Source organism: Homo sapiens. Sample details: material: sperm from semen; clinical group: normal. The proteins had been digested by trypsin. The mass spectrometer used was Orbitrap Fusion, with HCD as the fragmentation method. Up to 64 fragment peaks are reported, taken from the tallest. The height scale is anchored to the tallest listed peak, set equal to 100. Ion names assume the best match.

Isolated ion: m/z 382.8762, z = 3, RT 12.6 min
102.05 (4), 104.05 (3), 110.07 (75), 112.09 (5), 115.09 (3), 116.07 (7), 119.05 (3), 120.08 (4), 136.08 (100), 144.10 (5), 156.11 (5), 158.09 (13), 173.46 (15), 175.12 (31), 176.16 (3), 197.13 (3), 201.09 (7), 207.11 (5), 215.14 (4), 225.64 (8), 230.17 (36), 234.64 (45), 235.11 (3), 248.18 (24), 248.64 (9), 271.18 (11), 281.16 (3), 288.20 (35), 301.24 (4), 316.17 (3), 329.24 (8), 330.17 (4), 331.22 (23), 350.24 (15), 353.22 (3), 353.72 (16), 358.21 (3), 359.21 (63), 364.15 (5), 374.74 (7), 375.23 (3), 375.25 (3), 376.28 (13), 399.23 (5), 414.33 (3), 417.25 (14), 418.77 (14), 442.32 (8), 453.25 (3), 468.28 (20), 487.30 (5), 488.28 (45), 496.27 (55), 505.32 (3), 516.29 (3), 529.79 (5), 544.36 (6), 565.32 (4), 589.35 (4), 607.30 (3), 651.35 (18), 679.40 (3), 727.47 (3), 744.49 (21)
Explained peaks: 102.05 is imm(E), 110.07 is imm(H), 112.09 is imm(R-NH3), 136.08 is imm(Y), 158.09 is y1-NH3+, 175.12 is y1+, 201.09 is int(AE), 207.11 is int(YA-CO), 230.17 is whole tag, 235.11 is int(YA), 248.64 is b2++, 271.18 is y2-NH3+, 288.20 is y2+, 330.17 is b3++, 331.22 is a1+, 359.21 is b1+, 364.15 is int(YAE), 399.23 is y3-H2O+, 417.25 is y3+, 468.28 is a2+, 488.28 is y4+, 496.27 is b2+, 651.35 is y5+
Likeliest peptide: [+229.1629]-EHYAELR, probability 99%
Modifications: a TMT 6/10/11-plex tag on the N-terminus | Formula: C48[13C]4H80N13[15N]O15 | Error: +3.1 ppm | Protein match: Nucleoside diphosphate kinase 3 (NME3, Q13232) | Residues: 67-73 | Species: Homo sapiens | Measured neutral mass: 1145.607 Da | Order not shown by the fragments: none